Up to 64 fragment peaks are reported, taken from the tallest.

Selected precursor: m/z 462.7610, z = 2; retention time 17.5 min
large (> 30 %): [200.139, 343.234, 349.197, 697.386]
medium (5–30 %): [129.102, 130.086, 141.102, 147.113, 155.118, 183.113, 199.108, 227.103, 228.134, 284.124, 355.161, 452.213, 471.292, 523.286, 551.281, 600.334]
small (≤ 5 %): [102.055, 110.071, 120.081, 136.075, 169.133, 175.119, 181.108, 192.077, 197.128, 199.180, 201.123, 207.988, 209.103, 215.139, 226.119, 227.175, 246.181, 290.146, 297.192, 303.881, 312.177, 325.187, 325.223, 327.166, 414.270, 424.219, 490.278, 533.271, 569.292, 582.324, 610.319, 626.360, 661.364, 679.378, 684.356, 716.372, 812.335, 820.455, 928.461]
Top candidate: NIPQ[+0.9840]GAPVK
Assignment confidence: 99%
Calculated mass: 923.5076 Da
Error: -0.2 ppm
Share of listed intensity explained: 78%
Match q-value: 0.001
From protein: NAD(P) transhydrogenase, mitochondrial (NNT, Q13423)
Organism: Homo sapiens
Peaks accounted for:
ion	m/z
a2	200.139
y7	697.386
y3	343.234
y7++	349.197
y5	471.292
int. PQ[+0.9840]GA	355.161
y1	147.113
y6	600.334
y1-H2O	129.102
b2	228.134
int. PQ[+0.9840]GAPV	551.281
y1-NH3	130.086
int. PQ[+0.9840]-CO	199.108
int. PQ[+0.9840]GAP	452.213
int. PQ[+0.9840]G	284.124
int. PQ[+0.9840]	227.103
int. PV	197.128
int. PV-CO	169.133
y3-H2O	325.223
y4	414.270
y2	246.181
int. GAP	226.119
b3	325.187
a3	297.192

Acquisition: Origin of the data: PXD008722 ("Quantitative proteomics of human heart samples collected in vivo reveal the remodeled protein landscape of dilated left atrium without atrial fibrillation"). The biological source of the sample is Homo sapiens. Conditions of this sample: material: right atrium biopsy; clinical group: mitral valve regurgitation; fraction: 5. The proteins were cleaved with trypsin. Fragmentation by HCD; spectra measured on Q Exactive.